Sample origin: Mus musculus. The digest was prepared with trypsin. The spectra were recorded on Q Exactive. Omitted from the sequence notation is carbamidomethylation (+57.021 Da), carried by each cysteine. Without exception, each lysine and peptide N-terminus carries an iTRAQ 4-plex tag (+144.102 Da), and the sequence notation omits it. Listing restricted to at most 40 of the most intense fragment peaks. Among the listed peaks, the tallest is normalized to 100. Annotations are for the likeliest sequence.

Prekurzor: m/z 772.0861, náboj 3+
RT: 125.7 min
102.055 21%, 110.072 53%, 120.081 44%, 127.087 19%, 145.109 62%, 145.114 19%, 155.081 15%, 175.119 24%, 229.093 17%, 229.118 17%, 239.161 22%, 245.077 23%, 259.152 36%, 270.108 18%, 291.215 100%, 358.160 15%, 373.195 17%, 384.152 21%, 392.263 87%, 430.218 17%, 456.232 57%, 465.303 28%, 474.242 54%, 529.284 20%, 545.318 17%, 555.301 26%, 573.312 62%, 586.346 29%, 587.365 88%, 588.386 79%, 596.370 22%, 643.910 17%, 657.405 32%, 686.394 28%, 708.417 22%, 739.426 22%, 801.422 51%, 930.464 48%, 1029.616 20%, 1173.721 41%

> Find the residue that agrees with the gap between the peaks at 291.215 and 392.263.
The two peaks differ by 101.048; this matches threonine (T), residue mass 101.048.

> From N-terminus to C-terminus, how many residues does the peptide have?
Residue count: 16.

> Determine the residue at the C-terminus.
Lysine, symbol K.

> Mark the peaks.
102.055 (imm. E) | 120.081 (imm. F) | 145.109 (whole tag) | 229.118 (internal ID) | 245.077 (internal DE) | 259.152 (b1) | 291.215 (y1) | 358.160 (internal IDE) | 373.195 (b2) | 392.263 (y2) | 456.232 (b3-H2O) | 465.303 (y6-H3PO4++) | 474.242 (b3) | 545.318 (a4) | 555.301 (b4-H2O) | 573.312 (b4) | 587.365 (y8-H3PO4++) | 588.386 (y4) | 643.910 (y9-H3PO4++) | 657.405 (y5-H3PO4) | 686.394 (b5) | 739.426 (precursor-H3PO4+++) | 801.422 (b6) | 930.464 (b7) | 1173.721 (y8-H3PO4)

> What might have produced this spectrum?
#1 NNTVIDELPFKS[+79.9663]PVTK (99%)

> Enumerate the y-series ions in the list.
y1, y2 and y4.